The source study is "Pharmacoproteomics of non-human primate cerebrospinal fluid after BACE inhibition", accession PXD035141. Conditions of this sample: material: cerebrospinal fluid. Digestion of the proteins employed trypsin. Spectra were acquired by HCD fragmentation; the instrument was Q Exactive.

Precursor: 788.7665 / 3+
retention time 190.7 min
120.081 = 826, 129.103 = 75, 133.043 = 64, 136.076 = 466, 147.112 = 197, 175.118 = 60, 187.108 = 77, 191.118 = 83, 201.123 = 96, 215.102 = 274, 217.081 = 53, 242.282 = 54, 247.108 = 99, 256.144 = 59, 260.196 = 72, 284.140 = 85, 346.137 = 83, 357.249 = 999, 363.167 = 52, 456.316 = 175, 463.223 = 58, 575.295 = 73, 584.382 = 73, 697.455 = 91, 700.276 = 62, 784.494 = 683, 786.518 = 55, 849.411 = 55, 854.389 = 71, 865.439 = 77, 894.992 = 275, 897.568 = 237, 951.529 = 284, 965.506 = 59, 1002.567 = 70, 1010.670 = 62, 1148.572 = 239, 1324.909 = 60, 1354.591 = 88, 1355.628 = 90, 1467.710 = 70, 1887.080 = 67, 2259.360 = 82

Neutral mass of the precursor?
It is 2363.278 Da, since (m/z − 1.00728) × 3 gives that value.

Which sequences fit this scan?
1. VDFTLSSDRDFALLSLQVPLK (0.99)

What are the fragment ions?
357.25: y_3
120.08: imm F
784.49: y_7
951.53: y_17 2+
894.99: y_16 2+
215.10: b_2
897.57: y_8
147.11: y_1
456.32: y_4
201.12: int. LS
697.46: y_6
187.11: a_2
129.10: y_1-H2O
584.38: y_5
260.20: y_2
1467.71: b_13
1010.67: y_9
463.22: b_4

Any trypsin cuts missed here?
Missed after R9; count 1.